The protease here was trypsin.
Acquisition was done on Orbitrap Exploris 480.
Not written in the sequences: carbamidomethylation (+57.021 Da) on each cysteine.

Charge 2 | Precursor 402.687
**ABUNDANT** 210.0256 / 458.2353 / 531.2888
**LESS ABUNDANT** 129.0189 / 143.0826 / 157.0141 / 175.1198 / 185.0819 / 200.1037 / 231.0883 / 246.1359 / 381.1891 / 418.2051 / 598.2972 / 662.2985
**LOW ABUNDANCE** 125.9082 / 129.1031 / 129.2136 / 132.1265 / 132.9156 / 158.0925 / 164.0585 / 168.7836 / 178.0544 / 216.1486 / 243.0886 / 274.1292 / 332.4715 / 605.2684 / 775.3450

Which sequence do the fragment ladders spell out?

The precursor sits at m/z 402.687 with charge 2+, so the neutral mass is 803.359 Da.

Reading the y ions from the C-terminus, with water plus a proton (19.018) as the start:
y1 175.1198: +156.1020 = R
y? 458.2353: +283.1155 = maybe P + W; order not shown
y? 605.2684: +147.0331 = M(+15.99)
y? 662.2985: +57.0301 = G
Step from the final y ion to the whole peptide (MH+): 142.07 = possibly A + A

From the N-terminus, the b series, with one proton (1.007) as its origin:
b2 143.0826: +142.0753 = possibly A + A
b3 200.1037: +57.0211 = G

The steps fix {142.0753}GM[Oxidation]{283.1155}R, where a mass stands for residues that they leave open.

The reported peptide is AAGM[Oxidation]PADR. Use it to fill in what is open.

142.0753: AA, 142.074 by calculation
283.1155: PAD, 283.117 by calculation
Whole peptide: calculated 803.360 Da, measured 803.359.

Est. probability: 0.95
Peak labels: y1 175.12 | y4 458.24 | y5 605.27 | y6 662.30 | b2 143.08 | b3 200.10 | y1-NH3 158.09 | y6-CH4SO 598.30